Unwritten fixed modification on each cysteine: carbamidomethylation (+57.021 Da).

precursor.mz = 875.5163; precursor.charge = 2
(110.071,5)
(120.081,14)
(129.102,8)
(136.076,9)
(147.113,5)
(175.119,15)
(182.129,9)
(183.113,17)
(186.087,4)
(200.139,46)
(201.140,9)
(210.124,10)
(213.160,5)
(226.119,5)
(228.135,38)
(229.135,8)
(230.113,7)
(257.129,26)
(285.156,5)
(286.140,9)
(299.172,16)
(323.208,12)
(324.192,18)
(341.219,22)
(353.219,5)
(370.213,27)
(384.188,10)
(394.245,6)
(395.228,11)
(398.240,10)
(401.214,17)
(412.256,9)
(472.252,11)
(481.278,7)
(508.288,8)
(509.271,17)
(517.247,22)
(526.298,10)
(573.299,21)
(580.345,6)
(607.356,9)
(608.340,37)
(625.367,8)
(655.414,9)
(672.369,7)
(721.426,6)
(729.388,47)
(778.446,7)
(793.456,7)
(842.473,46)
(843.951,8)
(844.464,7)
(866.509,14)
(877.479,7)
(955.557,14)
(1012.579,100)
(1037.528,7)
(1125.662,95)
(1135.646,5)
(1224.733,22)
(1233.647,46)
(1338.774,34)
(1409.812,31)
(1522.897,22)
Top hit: QVLANVLGILGVTAPER, probability 99%
Molecular formula: C78H136N22O23
Matched intensity: 74%
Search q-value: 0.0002
Neutral mass: 1749.018 Da
Assigned peaks:
- 175.119: y1
- 186.087: AN internal
- 200.139: a2
- 210.124: b2-H2O
- 213.160: VL internal
- 228.135: b2
- 285.156: ANV internal
- 299.172: LAN internal
- 323.208: b3-H2O
- 324.192: b3-NH3
- 341.219: b3
- 384.188: y3-NH3
- 394.245: b4-H2O
- 395.228: b4-NH3
- 398.240: VLAN internal
- 401.214: y3
- 412.256: b4
- 472.252: y4
- 508.288: b5-H2O
- 509.271: b5-NH3
- 526.298: b5
- 573.299: y5
- 607.356: b6-H2O
- 608.340: b6-NH3
- 625.367: b6
- 672.369: y6
- 721.426: b7-NH3
- 729.388: y7
- 778.446: b8-NH3
- 842.473: y8
- 866.509: prec-H2O++
- 955.557: y9
- 1012.579: y10
- 1125.662: y11
- 1224.733: y12
- 1338.774: y13
- 1409.812: y14
- 1522.897: y15

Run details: The protease here was trypsin. Fragment spectra were generated by HCD and measured on Orbitrap Exploris 480.